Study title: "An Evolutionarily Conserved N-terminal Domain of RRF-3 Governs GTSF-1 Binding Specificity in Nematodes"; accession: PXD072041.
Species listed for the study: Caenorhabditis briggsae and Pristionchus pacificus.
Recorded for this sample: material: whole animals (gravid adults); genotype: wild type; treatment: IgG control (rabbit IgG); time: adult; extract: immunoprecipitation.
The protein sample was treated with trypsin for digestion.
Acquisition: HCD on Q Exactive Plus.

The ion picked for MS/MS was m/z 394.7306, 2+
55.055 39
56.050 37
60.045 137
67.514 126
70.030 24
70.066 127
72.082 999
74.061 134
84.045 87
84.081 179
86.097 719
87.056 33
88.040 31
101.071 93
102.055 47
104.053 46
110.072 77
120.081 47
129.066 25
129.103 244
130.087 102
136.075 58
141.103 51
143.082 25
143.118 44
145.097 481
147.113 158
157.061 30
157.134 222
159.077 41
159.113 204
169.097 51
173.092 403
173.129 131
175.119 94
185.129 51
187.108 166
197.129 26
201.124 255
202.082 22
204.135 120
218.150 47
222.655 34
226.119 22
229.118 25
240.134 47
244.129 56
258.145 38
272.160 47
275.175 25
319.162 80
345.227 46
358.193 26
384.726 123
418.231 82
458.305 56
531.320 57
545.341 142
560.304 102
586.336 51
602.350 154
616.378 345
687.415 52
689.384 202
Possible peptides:
#1 VSAIVDGK (confidence 0.99)
Modifications: none; Elemental formula: C34H61N9O12; Calculated monoisotopic mass: 787.4440 Da; Share of listed intensity explained: 53%; Observed mass: 787.447 Da; Residues the ladder does not order: none
Assignments:
ion	m/z
immonium S	60.045
immonium V	72.082
immonium K-17	84.081
immonium L/I	86.097
immonium D	88.040
y1-18	129.103
y1-17	130.087
y1	147.113
internal AI-28	157.134
internal SA	159.077
a2	159.113
b2-18	169.097
internal AI	185.129
b2	187.108
y2	204.135
b3-18	240.134
b3	258.145
internal SAI	272.160
y3	319.162
y4	418.231
y5	531.320
y6	602.350
y7	689.384